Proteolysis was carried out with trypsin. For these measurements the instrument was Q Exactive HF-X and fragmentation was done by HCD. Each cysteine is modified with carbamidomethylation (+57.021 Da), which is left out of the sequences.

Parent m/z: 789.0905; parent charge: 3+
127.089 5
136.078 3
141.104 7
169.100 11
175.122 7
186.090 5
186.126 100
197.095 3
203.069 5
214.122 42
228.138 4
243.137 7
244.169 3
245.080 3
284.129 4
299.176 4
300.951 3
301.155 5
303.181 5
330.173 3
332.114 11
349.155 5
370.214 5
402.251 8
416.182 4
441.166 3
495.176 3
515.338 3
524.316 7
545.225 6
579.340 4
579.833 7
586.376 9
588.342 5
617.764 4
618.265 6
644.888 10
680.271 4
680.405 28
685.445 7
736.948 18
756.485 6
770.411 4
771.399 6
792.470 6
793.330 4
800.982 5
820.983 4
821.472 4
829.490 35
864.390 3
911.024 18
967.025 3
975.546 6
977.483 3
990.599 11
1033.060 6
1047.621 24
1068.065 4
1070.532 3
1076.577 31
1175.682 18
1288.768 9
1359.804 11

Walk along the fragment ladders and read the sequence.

The uncharged mass of the precursor at m/z 789.0905 (3+) is 2364.250 Da.

y series, read from the C-terminus, beginning at water plus a proton (19.018):
y1 175.122: +156.104 = R
y2 303.181: +128.059 = Q
y3 402.251: +99.070 = V
y4 515.338: +113.087 = L/I
y5 586.376: +71.038 = A
y6 685.445: +99.069 = V
y7 756.485: +71.040 = A
y9 990.599: +234.114 = a gap that may be A + Y, or F + S, or H + P (this step gives no order)
y10 1047.621: +57.022 = G
y11 1175.682: +128.061 = Q
y12 1288.768: +113.086 = L/I
y13 1359.804: +71.036 = A
Subtracting the last y ion from MH+: 1005.45 = residues not identified by this step

b series, read from the N-terminus, starting from a proton (1.007):
b2 214.122: +213.115 = a gap that may be G + R, or N + V (this step gives no order)
b3 301.155: +87.033 = S
b4 416.182: +115.027 = D
b5 545.225: +129.043 = E

The complement of y 1359.804 lies 461.24 from b 545.225: residues not identified by this step

Reading, N- to C-terminus: [gap 213.115]SDE[gap 461.24]ALQG[gap 234.114]AVALVQR (unresolved stretches are given as masses). Any L could be I.

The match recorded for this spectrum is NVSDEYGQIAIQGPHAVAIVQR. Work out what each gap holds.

213.115 = NV (calculated 213.111)
461.24 = YGQI (calculated 461.227)
234.114 = PH (calculated 234.112)
Peptide mass: 2364.219 Da (calculated).

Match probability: 99%
Ion assignments:
- 136.078: imm(Y)
- 175.122: y(1)
- 186.090: internal GQ
- 186.126: a(2)
- 197.095: b(2)-NH3
- 203.069: internal SD
- 214.122: b(2)
- 228.138: internal VQ
- 245.080: internal DE
- 284.129: b(3)-NH3
- 299.176: internal GQI
- 301.155: b(3)
- 303.181: y(2)
- 332.114: internal SDE
- 349.155: internal YGQ
- 370.214: internal GQIA
- 402.251: y(3)
- 416.182: b(4)
- 495.176: internal SDEY
- 515.338: y(4)
- 524.316: y(10)^2+
- 545.225: b(5)
- 579.833: y(11)-NH3^2+
- 586.376: y(5)
- 588.342: y(11)^2+
- 644.888: y(12)^2+
- 680.405: y(13)^2+
- 685.445: y(6)
- 736.948: y(14)^2+
- 756.485: y(7)
- 792.470: y(15)-NH3^2+
- 800.982: y(15)^2+
- 820.983: y(16)-NH3^2+
- 829.490: y(16)^2+
- 911.024: y(17)^2+
- 967.025: y(18)-NH3^2+
- 975.546: y(18)^2+
- 990.599: y(9)
- 1033.060: y(19)^2+
- 1047.621: y(10)
- 1068.065: y(20)-NH3^2+
- 1076.577: y(20)^2+
- 1175.682: y(11)
- 1288.768: y(12)
- 1359.804: y(13)